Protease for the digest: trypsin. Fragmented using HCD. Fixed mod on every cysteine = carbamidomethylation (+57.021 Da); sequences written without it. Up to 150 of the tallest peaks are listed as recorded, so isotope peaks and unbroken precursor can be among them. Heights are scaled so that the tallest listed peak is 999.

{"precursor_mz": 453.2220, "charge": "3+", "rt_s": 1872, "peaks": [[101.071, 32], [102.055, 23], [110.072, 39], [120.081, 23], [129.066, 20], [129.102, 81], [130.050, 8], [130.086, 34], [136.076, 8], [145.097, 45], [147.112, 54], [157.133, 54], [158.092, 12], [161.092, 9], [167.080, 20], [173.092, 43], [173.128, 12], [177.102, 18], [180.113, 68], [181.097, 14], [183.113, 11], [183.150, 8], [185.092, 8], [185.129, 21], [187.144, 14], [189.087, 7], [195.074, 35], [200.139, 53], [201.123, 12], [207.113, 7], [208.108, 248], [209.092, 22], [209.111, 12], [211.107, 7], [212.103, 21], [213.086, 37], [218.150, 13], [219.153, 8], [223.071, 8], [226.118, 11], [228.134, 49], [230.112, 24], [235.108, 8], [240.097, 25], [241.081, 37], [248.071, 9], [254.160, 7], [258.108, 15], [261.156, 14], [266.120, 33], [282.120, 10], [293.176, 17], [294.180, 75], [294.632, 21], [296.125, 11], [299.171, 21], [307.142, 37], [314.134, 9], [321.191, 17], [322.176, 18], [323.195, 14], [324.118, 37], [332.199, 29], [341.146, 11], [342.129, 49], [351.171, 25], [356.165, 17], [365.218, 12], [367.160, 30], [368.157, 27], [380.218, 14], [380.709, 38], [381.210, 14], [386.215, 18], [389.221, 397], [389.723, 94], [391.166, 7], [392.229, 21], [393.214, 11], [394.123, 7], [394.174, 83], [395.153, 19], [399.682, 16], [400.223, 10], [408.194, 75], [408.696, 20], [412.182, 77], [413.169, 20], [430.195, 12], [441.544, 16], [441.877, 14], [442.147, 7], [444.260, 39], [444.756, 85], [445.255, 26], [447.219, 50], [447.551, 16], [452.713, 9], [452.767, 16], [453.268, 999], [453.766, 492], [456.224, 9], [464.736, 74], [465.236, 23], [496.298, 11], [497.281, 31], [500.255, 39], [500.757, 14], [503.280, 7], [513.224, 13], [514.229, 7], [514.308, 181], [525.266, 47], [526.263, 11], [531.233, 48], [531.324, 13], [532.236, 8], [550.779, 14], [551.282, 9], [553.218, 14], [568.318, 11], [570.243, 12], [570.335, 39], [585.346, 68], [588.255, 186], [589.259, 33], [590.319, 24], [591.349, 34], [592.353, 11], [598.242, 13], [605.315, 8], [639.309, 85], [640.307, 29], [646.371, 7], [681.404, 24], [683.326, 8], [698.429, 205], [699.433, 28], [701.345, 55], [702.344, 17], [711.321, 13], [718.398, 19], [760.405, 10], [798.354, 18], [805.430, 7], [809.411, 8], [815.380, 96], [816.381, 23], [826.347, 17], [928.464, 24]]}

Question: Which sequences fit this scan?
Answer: QETAINIGHSCK
P(correct): 0.99

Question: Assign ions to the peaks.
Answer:
147.112  y1
307.142  y2
394.174  y3
531.233  y4
266.120  y4++
588.255  y5
294.632  y5++
701.345  y6
351.171  y6++
815.380  y7
408.194  y7++
928.464  y8
464.736  y8++
500.255  y9++
550.779  y10++
258.108  b2
430.195  b4
526.263  b10++
129.102  y1-H2O
130.086  y1-NH3
513.224  y4-H2O
570.243  y5-H2O
683.326  y6-H2O
798.354  y7-NH3
399.682  y7-NH3++
456.224  y8-NH3++
240.097  b2-H2O
241.081  b2-NH3
341.146  b3-H2O
342.129  b3-NH3
412.182  b4-H2O
413.169  b4-NH3
525.266  b5-H2O
639.309  b6-H2O
809.411  b8-H2O
101.071  a1
230.112  a2
447.219  prec-H2O+++
282.120  int. GHS
299.171  int. AIN
442.147  int. GHSC
102.055  imm E
110.072  imm H
408.696  y7++ isotope
447.551  prec-H2O+++ isotope
465.236  y8++ isotope
500.757  y9++ isotope
514.229  y4-H2O isotope
532.236  y4 isotope
551.282  y10++ isotope
589.259  y5 isotope
640.307  b6-H2O isotope
702.344  y6 isotope
816.381  y7 isotope

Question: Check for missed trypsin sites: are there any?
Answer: The peptide contains none.

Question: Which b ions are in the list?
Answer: b2, b4 and b10.

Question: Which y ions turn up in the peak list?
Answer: y1, y2, y3, y4, y5, y6, y7, y8, y9 and y10.